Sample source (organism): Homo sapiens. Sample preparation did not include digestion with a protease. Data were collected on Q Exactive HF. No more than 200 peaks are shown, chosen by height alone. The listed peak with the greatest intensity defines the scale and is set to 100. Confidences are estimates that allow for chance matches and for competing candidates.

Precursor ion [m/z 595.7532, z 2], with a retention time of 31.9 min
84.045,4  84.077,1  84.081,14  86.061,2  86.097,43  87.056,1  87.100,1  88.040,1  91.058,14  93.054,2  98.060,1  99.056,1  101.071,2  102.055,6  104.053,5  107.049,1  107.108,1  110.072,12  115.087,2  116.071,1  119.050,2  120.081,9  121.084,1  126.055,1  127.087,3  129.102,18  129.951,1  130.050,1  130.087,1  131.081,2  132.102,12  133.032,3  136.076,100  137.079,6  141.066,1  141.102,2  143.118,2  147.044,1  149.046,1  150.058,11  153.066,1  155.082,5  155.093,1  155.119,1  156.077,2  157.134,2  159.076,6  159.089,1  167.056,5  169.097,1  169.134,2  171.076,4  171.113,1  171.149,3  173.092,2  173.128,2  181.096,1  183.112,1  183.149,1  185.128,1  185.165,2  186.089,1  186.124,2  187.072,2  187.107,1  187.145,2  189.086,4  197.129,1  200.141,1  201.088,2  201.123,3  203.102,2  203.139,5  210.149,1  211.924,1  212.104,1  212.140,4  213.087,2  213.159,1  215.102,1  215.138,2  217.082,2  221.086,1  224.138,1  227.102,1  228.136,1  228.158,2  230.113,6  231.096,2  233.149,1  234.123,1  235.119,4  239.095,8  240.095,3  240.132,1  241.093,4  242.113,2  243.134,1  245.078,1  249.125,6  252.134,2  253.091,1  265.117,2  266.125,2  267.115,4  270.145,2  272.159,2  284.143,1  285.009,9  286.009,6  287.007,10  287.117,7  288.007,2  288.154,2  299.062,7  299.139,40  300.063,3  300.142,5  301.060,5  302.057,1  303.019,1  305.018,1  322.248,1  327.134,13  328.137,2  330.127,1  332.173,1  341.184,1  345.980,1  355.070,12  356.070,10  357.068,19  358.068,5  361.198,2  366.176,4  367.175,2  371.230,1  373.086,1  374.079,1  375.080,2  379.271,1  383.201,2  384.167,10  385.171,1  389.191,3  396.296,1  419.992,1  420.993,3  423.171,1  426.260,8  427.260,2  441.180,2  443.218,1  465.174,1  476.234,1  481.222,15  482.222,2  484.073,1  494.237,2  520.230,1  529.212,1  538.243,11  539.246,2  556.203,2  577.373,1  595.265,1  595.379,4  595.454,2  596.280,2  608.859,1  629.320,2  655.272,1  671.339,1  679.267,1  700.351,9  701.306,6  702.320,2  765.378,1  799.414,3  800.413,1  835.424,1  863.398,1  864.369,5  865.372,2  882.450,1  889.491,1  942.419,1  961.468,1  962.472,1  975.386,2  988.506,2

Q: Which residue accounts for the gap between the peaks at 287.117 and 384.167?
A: The residue matching the gap of 97.050 is proline (P), residue mass 97.053.

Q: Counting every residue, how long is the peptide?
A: Peptide length = 9 residues.

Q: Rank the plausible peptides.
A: YYYYGPPHM, 99%

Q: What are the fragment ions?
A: 136.076 [Imm-Y] | 299.139 [a2] | 481.222 [y4] | 327.134 [b2] | 110.072 [Imm-H] | 538.243 [y5] | 150.058 [y1] | 384.167 [y3] | 287.117 [y2] | 137.079 [Imm-Y M+1] | 701.306 [y6] | 104.053 [Imm-M] | 300.142 [a2 M+1] | 864.369 [y7] | 389.191 [internal GPPH] | 482.222 [y4 M+1] | 865.372 [y7 M+1] | 328.137 [b2 M+1] | 539.246 [y5 M+1] | 252.134 [internal GPP] | 332.173 [internal PPH] | 385.171 [y3 M+1]

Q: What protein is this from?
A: Heterogeneous nuclear ribonucleoprotein Q (SYNCRIP, O60506), residues 431 to 439.

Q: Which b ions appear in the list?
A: b2.

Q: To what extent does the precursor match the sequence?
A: That is an error of +1.3 ppm, since the calculated m/z is 595.7524.

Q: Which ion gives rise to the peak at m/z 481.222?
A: What appears at m/z 481.222 is y4, namely the last 4 residues (PPHM), charge 1+.